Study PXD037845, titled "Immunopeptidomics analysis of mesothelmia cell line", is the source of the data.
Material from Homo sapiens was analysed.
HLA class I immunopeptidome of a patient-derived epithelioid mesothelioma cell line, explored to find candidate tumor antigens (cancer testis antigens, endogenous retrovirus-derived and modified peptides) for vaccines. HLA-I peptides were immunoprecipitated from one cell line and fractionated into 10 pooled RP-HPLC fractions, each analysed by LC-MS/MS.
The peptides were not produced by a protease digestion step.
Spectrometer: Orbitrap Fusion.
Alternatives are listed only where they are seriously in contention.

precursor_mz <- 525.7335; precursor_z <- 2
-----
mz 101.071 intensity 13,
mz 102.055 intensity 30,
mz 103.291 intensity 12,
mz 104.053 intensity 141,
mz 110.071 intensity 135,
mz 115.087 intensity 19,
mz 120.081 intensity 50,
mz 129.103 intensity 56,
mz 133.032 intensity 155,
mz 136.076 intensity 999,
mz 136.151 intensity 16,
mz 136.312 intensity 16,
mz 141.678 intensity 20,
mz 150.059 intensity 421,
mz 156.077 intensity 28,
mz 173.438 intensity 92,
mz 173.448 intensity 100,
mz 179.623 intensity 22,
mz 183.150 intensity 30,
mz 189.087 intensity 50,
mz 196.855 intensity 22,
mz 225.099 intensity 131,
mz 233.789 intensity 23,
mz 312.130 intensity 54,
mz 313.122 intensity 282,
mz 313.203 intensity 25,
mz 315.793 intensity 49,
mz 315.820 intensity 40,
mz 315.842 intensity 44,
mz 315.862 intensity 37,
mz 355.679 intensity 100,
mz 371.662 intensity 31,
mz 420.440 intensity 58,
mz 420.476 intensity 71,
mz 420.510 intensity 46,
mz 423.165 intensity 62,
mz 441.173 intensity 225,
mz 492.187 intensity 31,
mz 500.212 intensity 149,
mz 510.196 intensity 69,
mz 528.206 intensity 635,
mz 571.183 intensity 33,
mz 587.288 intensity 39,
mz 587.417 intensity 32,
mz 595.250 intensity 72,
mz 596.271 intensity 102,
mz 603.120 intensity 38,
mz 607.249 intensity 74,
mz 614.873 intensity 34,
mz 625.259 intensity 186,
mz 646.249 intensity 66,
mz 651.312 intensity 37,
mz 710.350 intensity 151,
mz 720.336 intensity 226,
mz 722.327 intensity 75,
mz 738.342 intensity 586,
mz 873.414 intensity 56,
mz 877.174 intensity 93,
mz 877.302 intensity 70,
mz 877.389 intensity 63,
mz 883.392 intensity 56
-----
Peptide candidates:
* SESHSPLYM, confident
Calculated mass: 1049.4488 Da; Precursor error: +3.5 ppm; Intensity explained: 70%; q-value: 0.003; Source protein: B-cell lymphoma 6 protein (BCL6, P41182); Position in protein: 462-470; Organism: Homo sapiens
Fragment assignments:
136.08 → imm. Y
528.21 → b_5
738.34 → b_7
150.06 → y_1
313.12 → y_2
720.34 → b_7-H2O
441.17 → b_4
625.26 → b_6
710.35 → a_7
500.21 → a_5
104.05 → imm. M
110.07 → imm. H
225.10 → int(SH)
607.25 → b_6-H2O
510.20 → b_5-H2O
423.17 → b_4-H2O
883.39 → b_8-H2O
312.13 → int(SHS)
189.09 → a_2
102.06 → imm. E